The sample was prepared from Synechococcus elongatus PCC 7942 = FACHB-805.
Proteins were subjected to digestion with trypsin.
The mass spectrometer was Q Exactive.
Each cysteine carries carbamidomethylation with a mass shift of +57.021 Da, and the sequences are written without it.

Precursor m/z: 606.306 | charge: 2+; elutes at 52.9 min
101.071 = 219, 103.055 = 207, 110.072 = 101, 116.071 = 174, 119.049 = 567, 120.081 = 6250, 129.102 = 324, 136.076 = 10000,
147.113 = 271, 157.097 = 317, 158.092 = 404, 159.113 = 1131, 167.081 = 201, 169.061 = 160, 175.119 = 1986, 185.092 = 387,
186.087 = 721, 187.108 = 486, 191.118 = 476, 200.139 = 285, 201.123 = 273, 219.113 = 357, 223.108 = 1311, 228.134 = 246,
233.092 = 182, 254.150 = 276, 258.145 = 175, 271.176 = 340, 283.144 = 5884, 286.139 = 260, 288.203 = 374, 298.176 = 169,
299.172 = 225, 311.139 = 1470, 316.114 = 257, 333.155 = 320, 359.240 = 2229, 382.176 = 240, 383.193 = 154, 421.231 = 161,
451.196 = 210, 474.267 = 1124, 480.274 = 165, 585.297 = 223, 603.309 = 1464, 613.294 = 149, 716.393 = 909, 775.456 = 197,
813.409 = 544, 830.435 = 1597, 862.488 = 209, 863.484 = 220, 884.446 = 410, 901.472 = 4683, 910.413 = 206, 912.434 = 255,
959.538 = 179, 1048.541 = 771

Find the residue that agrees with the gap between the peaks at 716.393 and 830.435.
The residue matching the gap of 114.042 is asparagine (N), residue mass 114.043.

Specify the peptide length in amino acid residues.
Peptide length = 10 residues.

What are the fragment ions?
175.119 = y1, 288.203 = y2, 359.240 = y3, 474.267 = y4, 603.309 = y5, 716.393 = y6, 830.435 = y7, 901.472 = y8, 1048.541 = y9, 311.139 = b2, 382.176 = b3, 158.092 = y1-NH3, 271.176 = y2-NH3, 585.297 = y5-H2O, 813.409 = y7-NH3, 884.446 = y8-NH3, 283.144 = a2, 186.087 = internal AN, 191.118 = internal FA-CO, 200.139 = internal NL-CO, 219.113 = internal FA, 228.134 = internal NL, 299.172 = internal ANL, 316.114 = internal EDA, 333.155 = internal FAN, 120.081 = imm. F, 136.076 = imm. Y

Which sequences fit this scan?
YFANLEDAIR
P(correct): 99%

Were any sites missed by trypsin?
Missed cleavages: none.

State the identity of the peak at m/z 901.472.
Identity of m/z 901.472: y8 - the last 8 residues (ANLEDAIR), charge 1+.